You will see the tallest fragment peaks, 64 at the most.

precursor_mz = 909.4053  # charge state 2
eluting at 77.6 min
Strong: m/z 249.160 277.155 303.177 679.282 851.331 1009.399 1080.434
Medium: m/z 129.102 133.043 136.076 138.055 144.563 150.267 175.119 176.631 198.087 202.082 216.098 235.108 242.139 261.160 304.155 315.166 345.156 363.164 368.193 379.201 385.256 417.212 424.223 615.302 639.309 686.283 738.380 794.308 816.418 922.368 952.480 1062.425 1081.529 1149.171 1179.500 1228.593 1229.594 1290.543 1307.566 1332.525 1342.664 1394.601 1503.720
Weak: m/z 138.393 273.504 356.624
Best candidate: YLFSQVASAGDTC(+57.02)DQR [highly likely]
Elemental formula: C76H116N22O28S | Precursor mass error: -4.9 ppm | Cleavages seen: 12 of 15 | From protein: Utrophin (utrn, A0A8C4ESG3) | Position in protein: 3101-3116 | Residues the ladder does not order: Y1-L2, T12-D14
Fragment ions: 133.043 = C(cam) immonium; 136.076 = Y immonium; 175.119 = y1+; 198.087 = int SQ-H2O; 216.098 = int SQ; 235.108 = int FS; 249.160 = a2+; 261.160 = int LF; 277.155 = b2+; 303.177 = y2+; 315.166 = int SQV; 345.156 = int FSQ-H2O; 363.164 = int FSQ; 424.223 = b3+; 639.309 = b5+; 679.282 = y5+; 738.380 = b6+; 794.308 = y6+; 851.331 = y7+; 922.368 = y8+; 1009.399 = y9+; 1062.425 = y10-H2O+; 1080.434 = y10+; 1179.500 = y11+; 1290.543 = y12-NH3+; 1307.566 = y12+; 1394.601 = y13+

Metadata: Source species: Dicentrarchus labrax. Sample details: material: liver; time: 85 days of feeding. Protease used: trypsin. Acquisition instrument: Q Exactive.